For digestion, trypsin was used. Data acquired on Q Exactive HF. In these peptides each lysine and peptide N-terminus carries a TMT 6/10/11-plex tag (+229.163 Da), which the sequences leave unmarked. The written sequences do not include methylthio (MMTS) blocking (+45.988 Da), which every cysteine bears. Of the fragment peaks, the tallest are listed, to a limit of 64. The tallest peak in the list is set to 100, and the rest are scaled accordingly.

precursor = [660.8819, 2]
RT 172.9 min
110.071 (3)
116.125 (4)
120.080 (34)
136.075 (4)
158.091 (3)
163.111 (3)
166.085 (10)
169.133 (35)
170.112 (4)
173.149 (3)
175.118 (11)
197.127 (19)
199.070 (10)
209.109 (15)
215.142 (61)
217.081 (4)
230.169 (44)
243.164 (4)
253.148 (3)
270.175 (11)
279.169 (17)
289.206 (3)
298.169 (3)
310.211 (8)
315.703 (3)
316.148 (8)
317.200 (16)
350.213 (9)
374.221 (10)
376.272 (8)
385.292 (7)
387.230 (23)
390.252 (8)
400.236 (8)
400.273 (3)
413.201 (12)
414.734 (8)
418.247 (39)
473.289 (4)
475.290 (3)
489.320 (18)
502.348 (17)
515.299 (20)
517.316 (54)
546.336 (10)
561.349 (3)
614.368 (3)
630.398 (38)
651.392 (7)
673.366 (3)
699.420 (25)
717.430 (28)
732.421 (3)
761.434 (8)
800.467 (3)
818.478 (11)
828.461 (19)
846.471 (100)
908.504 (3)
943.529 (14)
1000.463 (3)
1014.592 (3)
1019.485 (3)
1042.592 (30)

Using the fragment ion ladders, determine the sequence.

The precursor's neutral mass is 1319.749 Da, given m/z 660.8819 and charge 2+.

y ions read from the C-terminal end; the starting point is water plus a proton (19.018):
y1 166.085: +147.067 = F
y2 279.169: +113.084 = L/I
y4 475.290: +196.121 = a gap that could be P + V
Last y ion to MH+: 845.47 = unidentified residues

b ladder as read from the N-terminus, with a proton (1.007) as the base:
b1 317.200: +316.193 = S with the terminal +229.16
b2 418.247: +101.047 = T
b3 517.316: +99.069 = V
b4 630.398: +113.082 = L/I
b5 717.430: +87.032 = S
b6 846.471: +129.041 = E
b7 943.529: +97.058 = P
b8 1042.592: +99.063 = V
The gap from the last b ion to the whole peptide (MH+, less water) is 260.15, which corresponds to a gap that could be F + L/I

Answer: the peptide is STVLSEPVLF, with calculated mass 1319.754 Da. Caveat: nothing in these steps tells L from I.

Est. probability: 0.99
Fragment ions: y1+ +F (166.085), y2+ +L (279.169), y4+ +PV (475.290), b1+ +S (317.200), b2+ +T (418.247), b3+ +V (517.316), b4+ +L (630.398), b5+ +S (717.430), b6+ +E (846.471), b7+ +P (943.529), b8+ +V (1042.592), b2-H2O+ (400.236), b5-H2O+ (699.420), b6-H2O+ (828.461), a1+ (289.206), a2+ (390.252), a3+ (489.320), a6+ (818.478), a8+ (1014.592), internal PV-CO (169.133), internal PV (197.127), internal SE-H2O (199.070), internal SE (217.081), internal PVL (310.211), internal SEPV (413.201), F immonium (120.080), tag ion (230.169)